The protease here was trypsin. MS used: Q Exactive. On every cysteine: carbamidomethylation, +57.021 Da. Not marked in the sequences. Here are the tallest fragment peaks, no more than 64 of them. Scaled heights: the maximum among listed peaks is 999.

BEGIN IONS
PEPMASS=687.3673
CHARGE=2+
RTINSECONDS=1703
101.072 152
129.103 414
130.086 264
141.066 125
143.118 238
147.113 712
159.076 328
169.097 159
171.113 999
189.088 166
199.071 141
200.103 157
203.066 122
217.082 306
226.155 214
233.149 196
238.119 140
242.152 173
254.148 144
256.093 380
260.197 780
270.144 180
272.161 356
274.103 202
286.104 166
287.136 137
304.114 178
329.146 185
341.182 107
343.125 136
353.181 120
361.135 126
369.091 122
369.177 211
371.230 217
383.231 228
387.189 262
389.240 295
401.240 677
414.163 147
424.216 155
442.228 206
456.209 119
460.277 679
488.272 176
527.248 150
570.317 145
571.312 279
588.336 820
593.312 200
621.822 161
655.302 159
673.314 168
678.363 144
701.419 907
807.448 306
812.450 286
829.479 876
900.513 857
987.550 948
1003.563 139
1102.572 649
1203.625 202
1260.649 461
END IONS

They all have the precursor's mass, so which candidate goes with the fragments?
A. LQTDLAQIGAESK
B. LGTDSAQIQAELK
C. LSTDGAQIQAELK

Result: B, LGTDSAQIQAELK.

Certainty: secure, 99%
Ions assigned: {"imm. Q": 101.072, "y1-H2O": 129.103, "y1-NH3": 130.086, "int. GT-H2O": 141.066, "a2": 143.118, "y1": 147.113, "int. GT": 159.076, "b2": 171.113, "int. TD-CO": 189.088, "int. TD-H2O": 199.071, "int. AQ": 200.103, "int. DS": 203.066, "int. TD": 217.082, "int. QI": 242.152, "b3-H2O": 254.148, "int. GTD-H2O": 256.093, "y2": 260.197, "b3": 272.161, "int. GTD": 274.103, "int. TDS-H2O": 286.104, "int. SAQ": 287.136, "int. TDS": 304.114, "int. QAE": 329.146, "int. GTDS": 361.135, "b4-H2O": 369.177, "y3-H2O": 371.230, "b4": 387.189, "y3": 389.240, "int. IQAE": 442.228, "b5-H2O": 456.209, "y4": 460.277, "b6-H2O": 527.248, "y5-NH3": 571.312, "y5": 588.336, "y11-H2O^2+": 593.312, "y12-H2O^2+": 621.822, "b7-H2O": 655.302, "b7": 673.314, "prec-H2O^2+": 678.363, "y6": 701.419, "y7-NH3": 812.450, "y7": 829.479, "y8": 900.513, "y9": 987.550, "y10": 1102.572, "y11": 1203.625, "y12": 1260.649}